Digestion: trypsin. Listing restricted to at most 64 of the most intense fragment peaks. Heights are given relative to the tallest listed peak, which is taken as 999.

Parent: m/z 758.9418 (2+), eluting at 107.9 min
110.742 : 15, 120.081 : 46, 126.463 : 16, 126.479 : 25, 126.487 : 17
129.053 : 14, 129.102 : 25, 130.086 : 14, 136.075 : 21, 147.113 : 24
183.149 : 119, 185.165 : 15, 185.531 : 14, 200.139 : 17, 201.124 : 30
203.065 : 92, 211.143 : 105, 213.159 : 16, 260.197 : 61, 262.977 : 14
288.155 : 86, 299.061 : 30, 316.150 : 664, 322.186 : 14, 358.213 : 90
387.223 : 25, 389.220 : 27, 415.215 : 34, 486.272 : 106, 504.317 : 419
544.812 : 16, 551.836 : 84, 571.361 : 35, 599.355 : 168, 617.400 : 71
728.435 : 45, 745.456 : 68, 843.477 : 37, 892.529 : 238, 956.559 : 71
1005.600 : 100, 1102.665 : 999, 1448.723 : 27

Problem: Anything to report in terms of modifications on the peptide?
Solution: No modifications to list.

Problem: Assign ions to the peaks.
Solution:
147.113 → y1 +K
260.197 → y2 +L
504.317 → y4 +PF
617.400 → y5 +L
745.456 → y6 +Q
892.529 → y7 +F
1102.665 → y9 +PL
551.836 → y9(2+)
203.065 → b2 +SD
316.150 → b3 +I
415.215 → b4 +V
129.102 → y1-H2O
130.086 → y1-NH3
728.435 → y6-NH3
288.155 → a3
387.223 → a4
183.149 → int PL-CO
185.165 → int IV-CO
211.143 → int PL
213.159 → int IV
358.213 → int PLF
389.220 → int LFQ
486.272 → int PLFQ
599.355 → int PLFQL
120.081 → imm(F)

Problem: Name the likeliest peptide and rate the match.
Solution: SDIVPLFQLPFLK
Estimated confidence: very high

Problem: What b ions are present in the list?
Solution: b2, b3 and b4.

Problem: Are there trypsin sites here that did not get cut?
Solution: None were missed.

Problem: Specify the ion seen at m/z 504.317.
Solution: m/z 504.317 is identified as y4, representing the last 4 residues (PFLK), charge 1+.

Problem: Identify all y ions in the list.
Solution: y1, y2, y4, y5, y6, y7 and y9.